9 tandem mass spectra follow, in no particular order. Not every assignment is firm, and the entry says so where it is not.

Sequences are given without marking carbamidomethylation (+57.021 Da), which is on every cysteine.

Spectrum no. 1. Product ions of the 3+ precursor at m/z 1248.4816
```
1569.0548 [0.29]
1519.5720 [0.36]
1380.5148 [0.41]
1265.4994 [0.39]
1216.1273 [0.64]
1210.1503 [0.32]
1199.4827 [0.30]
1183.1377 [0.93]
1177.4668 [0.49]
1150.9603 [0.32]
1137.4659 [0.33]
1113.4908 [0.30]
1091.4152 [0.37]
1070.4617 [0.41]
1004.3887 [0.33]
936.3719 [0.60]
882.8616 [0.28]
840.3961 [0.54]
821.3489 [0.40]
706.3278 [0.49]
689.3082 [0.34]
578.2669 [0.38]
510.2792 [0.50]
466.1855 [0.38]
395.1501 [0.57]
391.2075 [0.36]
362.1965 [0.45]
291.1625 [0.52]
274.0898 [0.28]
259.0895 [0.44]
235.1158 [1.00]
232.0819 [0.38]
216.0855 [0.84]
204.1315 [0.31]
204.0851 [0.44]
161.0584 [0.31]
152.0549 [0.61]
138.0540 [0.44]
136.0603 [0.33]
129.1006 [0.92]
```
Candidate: no confident match

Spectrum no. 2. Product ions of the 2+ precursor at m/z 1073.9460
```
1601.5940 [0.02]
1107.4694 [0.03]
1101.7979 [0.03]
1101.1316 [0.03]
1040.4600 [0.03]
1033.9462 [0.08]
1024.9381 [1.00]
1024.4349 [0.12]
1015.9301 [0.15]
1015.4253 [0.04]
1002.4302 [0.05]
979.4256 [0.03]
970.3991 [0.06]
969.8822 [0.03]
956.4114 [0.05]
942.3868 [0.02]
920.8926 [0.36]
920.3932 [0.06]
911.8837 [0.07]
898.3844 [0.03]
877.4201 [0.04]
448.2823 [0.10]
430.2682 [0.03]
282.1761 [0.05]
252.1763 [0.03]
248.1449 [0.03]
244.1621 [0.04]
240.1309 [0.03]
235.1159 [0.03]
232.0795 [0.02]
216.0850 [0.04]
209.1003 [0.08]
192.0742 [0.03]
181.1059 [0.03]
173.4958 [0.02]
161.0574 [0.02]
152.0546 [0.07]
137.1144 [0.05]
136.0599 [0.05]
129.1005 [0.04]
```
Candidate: unassigned

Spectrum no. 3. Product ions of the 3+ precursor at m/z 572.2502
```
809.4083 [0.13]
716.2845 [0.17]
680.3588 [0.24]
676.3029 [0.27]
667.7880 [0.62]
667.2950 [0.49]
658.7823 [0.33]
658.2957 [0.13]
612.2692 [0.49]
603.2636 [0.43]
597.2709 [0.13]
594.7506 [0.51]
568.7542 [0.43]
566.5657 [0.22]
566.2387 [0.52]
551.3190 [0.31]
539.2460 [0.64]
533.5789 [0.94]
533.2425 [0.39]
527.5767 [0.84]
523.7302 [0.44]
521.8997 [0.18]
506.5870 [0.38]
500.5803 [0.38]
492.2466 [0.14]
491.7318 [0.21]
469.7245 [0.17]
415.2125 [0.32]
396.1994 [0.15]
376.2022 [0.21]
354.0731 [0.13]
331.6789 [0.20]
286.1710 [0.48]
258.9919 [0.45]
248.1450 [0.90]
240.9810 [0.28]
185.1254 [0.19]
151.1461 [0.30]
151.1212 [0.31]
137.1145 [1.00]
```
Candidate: EK(+8.01)QSS(+79.97)EEEEK(+8.01)ETR(+10.01), 85%; EK(+8.01)QS(+79.97)SEEEEK(+8.01)ETR(+10.01), 10%
Matched peaks for the leading candidate: y1 +R(+10.01) 185.13; y2 +T 286.17; y3 +E 415.21; y4 +K(+8.01) 551.32; y5 +E 680.36; y6 +E 809.41; y7^2 +E 469.72; y5-18^2 331.68; y6-18^2 396.20; y9-98^2 568.75; y10-98^2 612.27; y11-98^2 676.30; y11-18^2 716.28; b2-18 248.15; b3-18 376.20; precursor-18^3 566.24; precursor-17^3 566.57

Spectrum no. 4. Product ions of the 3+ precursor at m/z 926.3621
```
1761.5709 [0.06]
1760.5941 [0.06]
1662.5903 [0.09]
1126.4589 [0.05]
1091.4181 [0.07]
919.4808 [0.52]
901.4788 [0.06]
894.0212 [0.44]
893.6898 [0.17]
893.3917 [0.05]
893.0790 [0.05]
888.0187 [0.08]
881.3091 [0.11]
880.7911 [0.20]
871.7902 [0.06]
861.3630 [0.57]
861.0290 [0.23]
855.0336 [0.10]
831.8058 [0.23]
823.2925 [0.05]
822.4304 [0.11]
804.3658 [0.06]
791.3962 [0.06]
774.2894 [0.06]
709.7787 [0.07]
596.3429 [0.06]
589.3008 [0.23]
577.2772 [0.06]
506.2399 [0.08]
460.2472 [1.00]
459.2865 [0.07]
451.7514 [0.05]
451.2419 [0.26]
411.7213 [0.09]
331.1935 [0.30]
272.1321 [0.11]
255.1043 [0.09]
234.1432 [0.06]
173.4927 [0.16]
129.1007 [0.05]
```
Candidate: DRPHAS(+79.97)GTDGDES(+79.97)EEDPPEHKPSK, 70%; DRPHASGT(+79.97)DGDES(+79.97)EEDPPEHKPSK, 20%
Matched peaks for the leading candidate: y2 +SK 234.14; y3 +P 331.19; y4 +K 459.29; y5 +H 596.34; y7 +PE 822.43; y7^2 411.72; y8 +P 919.48; y8^2 460.25; y23^3 888.02; b2 +DR 272.13; b4 +PH 506.24; b5 +A 577.28; y1-18 129.10; y8-18 901.48; y8-18^2 451.24; b2-17 255.10; b8-98 804.37; b16-98 1760.59; b16-98^2 880.79; precursor-98^3 893.69; int. PPEHK 589.30; y8-18^2+i 451.75; precursor-98^3+i 894.02; b16-98+i 1761.57

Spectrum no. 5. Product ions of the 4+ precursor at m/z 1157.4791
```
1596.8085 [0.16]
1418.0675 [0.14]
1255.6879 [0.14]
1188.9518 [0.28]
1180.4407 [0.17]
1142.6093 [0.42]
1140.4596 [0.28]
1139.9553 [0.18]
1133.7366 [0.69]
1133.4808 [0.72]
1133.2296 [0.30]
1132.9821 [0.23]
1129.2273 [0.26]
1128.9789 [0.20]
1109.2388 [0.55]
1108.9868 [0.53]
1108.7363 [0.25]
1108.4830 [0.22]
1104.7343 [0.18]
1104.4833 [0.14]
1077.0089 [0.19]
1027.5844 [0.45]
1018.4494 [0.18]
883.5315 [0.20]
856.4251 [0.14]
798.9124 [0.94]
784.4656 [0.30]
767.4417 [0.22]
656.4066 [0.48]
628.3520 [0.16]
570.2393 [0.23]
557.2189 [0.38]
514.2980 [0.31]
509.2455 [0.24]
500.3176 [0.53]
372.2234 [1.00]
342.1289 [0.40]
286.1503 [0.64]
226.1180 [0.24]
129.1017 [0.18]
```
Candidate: not identified

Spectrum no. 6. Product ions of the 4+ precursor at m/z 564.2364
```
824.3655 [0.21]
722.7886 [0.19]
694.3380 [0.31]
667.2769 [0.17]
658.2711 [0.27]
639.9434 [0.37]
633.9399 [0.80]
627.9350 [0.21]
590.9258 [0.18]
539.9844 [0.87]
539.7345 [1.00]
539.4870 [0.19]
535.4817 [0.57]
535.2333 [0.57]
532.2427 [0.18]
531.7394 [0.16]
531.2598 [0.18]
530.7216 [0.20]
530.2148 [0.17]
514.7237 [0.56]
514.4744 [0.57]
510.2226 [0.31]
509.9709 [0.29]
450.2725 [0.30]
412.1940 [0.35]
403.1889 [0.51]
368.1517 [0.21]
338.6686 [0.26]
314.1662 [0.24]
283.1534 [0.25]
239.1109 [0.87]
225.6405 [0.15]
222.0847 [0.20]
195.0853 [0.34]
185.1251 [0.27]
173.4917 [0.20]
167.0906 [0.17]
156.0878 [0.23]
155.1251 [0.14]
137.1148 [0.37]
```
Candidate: THELR(+10.01)QGDDS(+79.97)SDEEDK(+8.01)ER(+10.01), 60%; THELR(+10.01)QGDDSS(+79.97)DEEDK(+8.01)ER(+10.01), 40%
Matched peaks for the leading candidate: y1 +R(+10.01) 185.13; y2 +E 314.17; y3 +K(+8.01) 450.27; y3^2 225.64; y4^2 +D 283.15; y5 +E 694.34; y6^2 +E 412.19; b2 +TH 239.11; b3 +E 368.15; b9^2 531.74; y5-18^2 338.67; y6-18^2 403.19; b12-98^2 667.28; precursor-98^4 539.73; int. EEDK(+8.01) 510.22; b9^2+i 532.24; precursor-98^4+i 539.98

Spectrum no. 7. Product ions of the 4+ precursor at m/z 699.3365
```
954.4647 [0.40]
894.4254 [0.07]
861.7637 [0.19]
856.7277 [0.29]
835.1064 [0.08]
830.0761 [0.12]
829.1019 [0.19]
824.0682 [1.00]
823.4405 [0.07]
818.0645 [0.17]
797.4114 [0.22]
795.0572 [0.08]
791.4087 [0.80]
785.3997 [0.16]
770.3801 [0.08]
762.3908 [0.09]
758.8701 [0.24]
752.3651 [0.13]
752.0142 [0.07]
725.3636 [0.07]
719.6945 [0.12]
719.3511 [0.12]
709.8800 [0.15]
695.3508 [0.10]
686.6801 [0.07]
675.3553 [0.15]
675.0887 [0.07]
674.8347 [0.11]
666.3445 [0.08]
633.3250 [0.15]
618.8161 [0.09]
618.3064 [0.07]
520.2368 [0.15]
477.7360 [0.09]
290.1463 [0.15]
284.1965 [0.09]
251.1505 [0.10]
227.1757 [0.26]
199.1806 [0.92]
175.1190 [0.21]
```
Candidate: unassigned

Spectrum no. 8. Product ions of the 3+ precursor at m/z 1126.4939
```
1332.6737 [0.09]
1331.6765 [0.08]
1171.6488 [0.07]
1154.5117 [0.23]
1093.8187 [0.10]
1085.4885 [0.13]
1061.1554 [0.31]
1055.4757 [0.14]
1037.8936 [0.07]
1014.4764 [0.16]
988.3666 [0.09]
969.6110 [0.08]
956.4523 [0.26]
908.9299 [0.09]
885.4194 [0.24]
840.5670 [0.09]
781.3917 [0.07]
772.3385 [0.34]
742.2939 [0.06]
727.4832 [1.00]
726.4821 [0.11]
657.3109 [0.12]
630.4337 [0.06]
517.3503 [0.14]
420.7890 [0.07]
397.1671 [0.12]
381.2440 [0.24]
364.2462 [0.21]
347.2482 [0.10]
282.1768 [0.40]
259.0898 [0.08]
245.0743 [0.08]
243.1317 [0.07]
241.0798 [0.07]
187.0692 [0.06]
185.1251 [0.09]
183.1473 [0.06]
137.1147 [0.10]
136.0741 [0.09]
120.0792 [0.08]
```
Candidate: R(+10.01)DDFLDLAES(+79.97)PNAS(+79.97)DTECSDEIPLK(+8.01)VPR(+10.01), 95%
Matched peaks: y1 +R(+10.01) 185.13; y2 +P 282.18; y3 +V 381.24; y4 +K(+8.01) 517.35; y5 +L 630.43; y6 +P 727.48; y6^2 364.25; y7 +I 840.57; y7^2 420.79; y8 +E 969.61; y10 +SD 1171.65; y11 +C 1331.68; y13^2 +TE 781.39; b3 +R(+10.01)DD 397.17; b5 +FL 657.31; b6 +D 772.34; b7 +L 885.42; b8 +A 956.45; b9 +E 1085.49; y16-98^2 908.93; y18-98^2 1014.48; b10-98 1154.51; precursor-98^3 1093.82; int. EI 243.13; int. DE 245.07; int. PLK(+8.01) 347.25; imm. F 120.08; y11+i 1332.67

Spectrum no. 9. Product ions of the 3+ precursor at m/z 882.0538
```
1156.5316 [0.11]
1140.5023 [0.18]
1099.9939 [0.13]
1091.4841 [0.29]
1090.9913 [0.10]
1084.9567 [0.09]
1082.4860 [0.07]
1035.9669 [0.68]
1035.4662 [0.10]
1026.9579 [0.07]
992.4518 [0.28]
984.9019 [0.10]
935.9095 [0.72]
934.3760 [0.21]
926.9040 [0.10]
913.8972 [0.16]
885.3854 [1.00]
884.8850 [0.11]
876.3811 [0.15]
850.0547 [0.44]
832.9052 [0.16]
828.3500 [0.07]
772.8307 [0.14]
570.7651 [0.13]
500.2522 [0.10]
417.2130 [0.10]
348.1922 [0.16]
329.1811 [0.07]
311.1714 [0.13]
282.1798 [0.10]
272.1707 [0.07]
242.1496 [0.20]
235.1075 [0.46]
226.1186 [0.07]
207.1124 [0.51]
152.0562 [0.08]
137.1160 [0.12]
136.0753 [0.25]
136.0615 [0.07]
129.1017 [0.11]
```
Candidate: AYLQSITPQGYS(+79.97)DSEER(+10.01)ESMPR(+10.01), 95%
Matched peaks: y2 +PR(+10.01) 282.18; y3^2 +M 207.11; y4 +S 500.25; y9^2 570.77; y15^2 934.38; y16^2 +T 984.90; y18^2 +SI 1084.96; b2 +AY 235.11; b3 +L 348.19; y13-98^2 772.83; y15-98^2 885.39; y16-98^2 935.91; y17-98^2 992.45; y18-98^2 1035.97; y19-98^2 1099.99; y20-98^2 1156.53; precursor-17^3 876.38; int. PQ 226.12; int. LQ 242.15; int. LQS-18 311.17; int. LQS 329.18; imm. Y 136.08

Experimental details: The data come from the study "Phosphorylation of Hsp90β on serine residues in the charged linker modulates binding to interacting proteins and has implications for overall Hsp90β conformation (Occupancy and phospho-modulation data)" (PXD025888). The sample was prepared from Homo sapiens. The mass spectrometer was Orbitrap Fusion.